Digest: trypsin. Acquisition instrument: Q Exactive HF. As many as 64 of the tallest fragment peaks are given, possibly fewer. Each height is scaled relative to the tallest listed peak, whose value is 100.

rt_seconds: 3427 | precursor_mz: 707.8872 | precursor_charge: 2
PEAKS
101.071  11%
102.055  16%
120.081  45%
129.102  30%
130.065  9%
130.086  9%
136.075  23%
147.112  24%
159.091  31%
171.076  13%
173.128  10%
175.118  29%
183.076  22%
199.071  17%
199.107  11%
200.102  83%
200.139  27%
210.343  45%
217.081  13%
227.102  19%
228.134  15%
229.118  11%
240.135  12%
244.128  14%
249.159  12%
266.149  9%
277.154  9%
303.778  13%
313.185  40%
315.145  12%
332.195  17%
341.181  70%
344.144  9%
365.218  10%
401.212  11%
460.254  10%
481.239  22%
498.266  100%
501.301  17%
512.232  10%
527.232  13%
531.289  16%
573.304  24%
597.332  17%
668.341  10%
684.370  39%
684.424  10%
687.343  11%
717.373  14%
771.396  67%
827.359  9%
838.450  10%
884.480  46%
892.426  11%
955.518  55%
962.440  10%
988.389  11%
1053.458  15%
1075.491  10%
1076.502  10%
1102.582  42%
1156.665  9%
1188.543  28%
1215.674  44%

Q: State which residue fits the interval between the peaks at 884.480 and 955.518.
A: The match is alanine (A): gap 71.038, residue mass 71.037.

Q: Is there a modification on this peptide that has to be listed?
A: No modifications to list.

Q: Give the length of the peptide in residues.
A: A total of 13 residues.

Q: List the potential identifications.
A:
1) AQLFALSSVPPER (prob. 99%)

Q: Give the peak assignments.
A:
ion	m/z
immonium Q	101.071
immonium E	102.055
immonium F	120.081
y1	175.118
b2-NH3	183.076
internal PE-CO	199.107
b2	200.102
internal PE	227.102
b3	313.185
internal LFA	332.195
y3	401.212
b4	460.254
y4-NH3	481.239
y4	498.266
b5	531.289
y5	597.332
y6	684.370
y7	771.396
y8	884.480
y9	955.518
y10	1102.582
y11	1215.674

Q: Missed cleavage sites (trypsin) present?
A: There are none.

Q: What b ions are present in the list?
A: b2, b3, b4 and b5.

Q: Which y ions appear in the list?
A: y1, y3, y4, y5, y6, y7, y8, y9, y10 and y11.